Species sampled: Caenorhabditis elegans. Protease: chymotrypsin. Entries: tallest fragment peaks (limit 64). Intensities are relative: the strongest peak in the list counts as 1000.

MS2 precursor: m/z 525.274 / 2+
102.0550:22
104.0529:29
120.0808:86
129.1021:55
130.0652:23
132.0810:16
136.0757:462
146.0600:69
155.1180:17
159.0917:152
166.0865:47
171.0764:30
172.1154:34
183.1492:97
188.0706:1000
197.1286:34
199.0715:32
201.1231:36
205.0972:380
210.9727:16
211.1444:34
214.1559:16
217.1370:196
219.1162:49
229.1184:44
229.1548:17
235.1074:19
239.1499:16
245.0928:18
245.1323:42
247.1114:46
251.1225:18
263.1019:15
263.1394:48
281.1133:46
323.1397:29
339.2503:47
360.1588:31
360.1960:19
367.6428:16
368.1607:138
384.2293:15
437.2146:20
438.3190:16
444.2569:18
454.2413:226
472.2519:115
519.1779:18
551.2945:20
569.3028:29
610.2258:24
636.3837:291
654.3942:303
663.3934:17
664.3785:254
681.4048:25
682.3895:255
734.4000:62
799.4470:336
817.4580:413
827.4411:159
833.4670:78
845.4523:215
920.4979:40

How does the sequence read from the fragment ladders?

Since the precursor at m/z 525.274 has charge 2+, its neutral mass is 1048.533 Da.

Starting from water plus a proton (19.018), the y series reads from the C-terminus:
y1 205.0972: +186.0794 = W
y2 368.1607: +163.0635 = Y
y(n) 734.4000: +366.2393 = a gap, not read here
y(n) 833.4670: +99.0670 = V
y(n) 920.4979: +87.0309 = S
Subtract the last y ion from the whole peptide (MH+): 129.04 = E

In the b series, reading runs from the N-terminus and begins at a proton (1.007):
b(n) 472.2519: +471.2446 = a gap, not read here
b(n) 569.3028: +97.0509 = P
b(n) 682.3895: +113.0867 = L/I
b(n) 845.4523: +163.0628 = Y
The last b ion falls 186.08 short of MH+ minus water, which corresponds to W

Given the precursor mass, the b ion at 472.2519 and the y ion at 734.4000 break bonds that are 156.10 apart: R

The peptide matched here is ESVRPIYW; its mass is calculated as 1048.534 Da. Caveat: nothing in these steps tells L from I.

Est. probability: 0.99
Annotation: 136.08 Y immonium, 817.46 a7, 205.10 y1, 654.39 a6, 682.39 b6, 664.38 b6-H2O, 454.24 b4-H2O, 845.45 b7, 827.44 b7-H2O, 159.09 W immonium, 368.16 y2, 472.25 b4, 183.15 internal PI-CO, 833.47 y6, 734.40 y5, 920.50 y7, 211.14 internal PI, 199.07 b2-H2O, 569.30 b5, 102.06 a1, 551.29 b5-H2O, 444.26 a4